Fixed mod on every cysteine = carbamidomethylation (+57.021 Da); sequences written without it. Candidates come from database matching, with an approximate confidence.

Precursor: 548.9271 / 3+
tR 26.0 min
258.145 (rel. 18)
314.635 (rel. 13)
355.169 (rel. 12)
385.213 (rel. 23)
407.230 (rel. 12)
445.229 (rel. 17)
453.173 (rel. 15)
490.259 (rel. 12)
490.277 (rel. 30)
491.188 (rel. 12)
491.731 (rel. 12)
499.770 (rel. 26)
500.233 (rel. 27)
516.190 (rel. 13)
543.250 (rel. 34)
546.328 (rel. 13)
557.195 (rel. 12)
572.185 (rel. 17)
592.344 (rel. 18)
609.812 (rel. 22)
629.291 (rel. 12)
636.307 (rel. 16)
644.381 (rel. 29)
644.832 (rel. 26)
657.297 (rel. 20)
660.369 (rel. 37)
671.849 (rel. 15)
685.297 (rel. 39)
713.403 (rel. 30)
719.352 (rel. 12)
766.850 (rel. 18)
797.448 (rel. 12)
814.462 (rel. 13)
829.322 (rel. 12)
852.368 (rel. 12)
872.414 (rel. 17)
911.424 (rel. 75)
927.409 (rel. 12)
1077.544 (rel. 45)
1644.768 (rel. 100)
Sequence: LY(ph)ASLGANDEDIRK (70%); alternatively LYAS(ph)LGANDEDIRK (20%)
Too few site-determining ions to place the modification firmly.
From protein: Armadillo repeat-containing protein 8 (ARMC8, Q8IUR7) | Location: 364-377 | Observed mass: 1643.759 Da
Assignments under the best match: int SLG (258.15) | y7²⁺ (445.23) | parent-NH3³⁺ (543.25) | y12-NH3²⁺ (636.31) | y12²⁺ (644.83) | a6 (657.30) | y5 (660.37) | b6 (685.30) | b8-H2O (852.37) | y7-NH3 (872.41) | parent (1644.77)

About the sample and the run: The sample was taken from Homo sapiens. Proteolysis: trypsin.